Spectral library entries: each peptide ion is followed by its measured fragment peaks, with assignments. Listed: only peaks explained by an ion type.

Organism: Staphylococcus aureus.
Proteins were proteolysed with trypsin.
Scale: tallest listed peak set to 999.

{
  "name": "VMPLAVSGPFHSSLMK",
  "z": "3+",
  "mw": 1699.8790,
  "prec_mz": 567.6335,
  "ions": [[120.08, 102, "imm. F"], [129.10, 340, "y1-18"], [130.09, 142, "y1-17"], [143.12, 229, "int AV-28"], [147.11, 232, "y1"], [157.13, 78, "int LA-28"], [159.11, 56, "int VS-28"], [171.11, 75, "int AV"], [173.13, 92, "int SL-28"], [183.15, 947, "int PL-28"], [185.13, 129, "int LA"], [187.11, 75, "int VS"], [201.12, 59, "int SL"], [203.12, 999, "a2"], [211.14, 582, "int PL"], [231.12, 200, "b2"], [278.15, 161, "y2"], [282.18, 626, "int PLA"], [381.25, 153, "int PLAV"], [468.28, 59, "int PLAVS"], [473.74, 105, "y8^2"], [478.27, 98, "y4"], [490.93, 290, "y14^3"], [502.25, 194, "y9^2"], [525.30, 73, "int PLAVSG"], [536.77, 56, "y10-18^2"], [545.77, 443, "y10^2"], [565.30, 203, "y5"], [595.31, 226, "y11^2"], [630.82, 540, "y12^2"], [687.37, 203, "y13^2"], [702.36, 211, "y6"], [735.89, 173, "y14^2"], [946.48, 237, "y8"], [1003.51, 263, "y9"], [1090.54, 648, "y10"], [1189.61, 188, "y11"], [1260.64, 204, "y12"]]
}
Est. probability: 99%

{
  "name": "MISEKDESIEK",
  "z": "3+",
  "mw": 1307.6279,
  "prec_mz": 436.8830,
  "ions": [[102.06, 45, "imm. E"], [104.05, 476, "imm. M"], [129.10, 563, "y1-18"], [130.09, 128, "y1-17"], [147.11, 222, "y1"], [217.14, 999, "a2"], [245.13, 119, "b2"], [258.14, 102, "y2-18"], [276.15, 62, "y2"], [424.72, 112, "y7^2"], [480.24, 40, "y8-18^2"], [523.75, 35, "y9-18^2"], [532.76, 363, "y9^2"], [589.31, 91, "b5"], [605.31, 44, "y5"], [720.34, 130, "y6"], [848.44, 108, "y7"]]
}
Est. probability: 99%